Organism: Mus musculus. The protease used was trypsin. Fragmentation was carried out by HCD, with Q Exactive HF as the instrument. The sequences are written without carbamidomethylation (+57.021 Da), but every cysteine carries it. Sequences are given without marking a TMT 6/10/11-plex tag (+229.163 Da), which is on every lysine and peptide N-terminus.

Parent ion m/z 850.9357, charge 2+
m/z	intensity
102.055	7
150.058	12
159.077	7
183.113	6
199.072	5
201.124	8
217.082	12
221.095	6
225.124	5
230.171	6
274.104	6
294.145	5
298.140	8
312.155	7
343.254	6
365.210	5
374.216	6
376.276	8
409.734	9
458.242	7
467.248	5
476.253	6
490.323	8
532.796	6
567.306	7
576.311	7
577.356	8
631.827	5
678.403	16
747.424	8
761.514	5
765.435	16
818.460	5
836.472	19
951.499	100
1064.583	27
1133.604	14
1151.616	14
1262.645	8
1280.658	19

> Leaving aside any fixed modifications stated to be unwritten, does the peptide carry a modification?
Modifications to report: none.

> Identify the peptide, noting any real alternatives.
LFSTSADLSELSAM, almost certain

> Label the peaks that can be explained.
102.055,imm. E
150.058,y1
159.077,int(SA)
183.113,int(LS-H2O)
199.072,int(SE-H2O)
201.124,int(LS)
217.082,int(SE)
221.095,y2
230.171,whole tag
274.104,int(SAD)
343.254,b1
490.323,b2
577.356,b3
678.403,b4
747.424,b5-H2O
765.435,b5
818.460,b6-H2O
836.472,b6
951.499,b7
1064.583,b8
1133.604,b9-H2O
1151.616,b9
1262.645,b10-H2O
1280.658,b10

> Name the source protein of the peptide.
Protein Z-dependent protease inhibitor (Serpina10, Q8R121), residues 364 to 377.

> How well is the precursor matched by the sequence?
By calculation the m/z is 850.9343, which means an error of +1.6 ppm.